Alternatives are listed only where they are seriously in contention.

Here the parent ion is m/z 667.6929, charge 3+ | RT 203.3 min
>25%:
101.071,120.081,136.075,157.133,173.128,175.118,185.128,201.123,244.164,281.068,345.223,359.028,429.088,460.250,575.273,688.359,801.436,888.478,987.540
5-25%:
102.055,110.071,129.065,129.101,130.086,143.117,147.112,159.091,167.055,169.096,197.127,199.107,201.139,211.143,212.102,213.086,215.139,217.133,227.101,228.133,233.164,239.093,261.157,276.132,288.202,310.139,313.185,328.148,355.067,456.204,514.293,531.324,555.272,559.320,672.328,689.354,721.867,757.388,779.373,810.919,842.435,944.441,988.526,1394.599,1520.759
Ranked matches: {"ALQFVPETQVSLLDN(deam)GLR": "high"}
Modified residues: deamidation on N15
Molecular formula: C89H145N23O29
Calculated mass: 2000.0579 Da
Bonds covered: 12 of 17
Source protein: Cytochrome b-c1 complex subunit 1, mitochondrial (UQCRC1, P31930)
Residues: 41-58
Protein's organism: Homo sapiens
Residues the ladder does not order: A1-L2, P6-Q9, D14-N15
Ion assignments:
175.12	y1
288.20	y2
345.22	y3
575.27	y5
688.36	y6
801.44	y7
888.48	y8
987.54	y9
721.87	y13^2
185.13	b2
313.19	b3
460.25	b4
559.32	b5
157.13	a2
531.32	a5
173.13	internal-SL-28
197.13	internal-VP
199.11	internal-PE-28
201.12	internal-SL
227.10	internal-PE
228.13	internal-QV
276.13	internal-QF
310.14	internal-PET-18
328.15	internal-PET
456.20	internal-PETQ
555.27	internal-PETQV
101.07	imm(Q)
102.06	imm(E)
120.08	imm(F)

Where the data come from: Species of origin: Homo sapiens. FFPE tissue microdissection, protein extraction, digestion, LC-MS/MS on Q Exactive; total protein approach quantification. Recorded for this sample: material: colorectal tissue, microdissected cells (FFPE); clinical group: cancer. Fragmentation = HCD.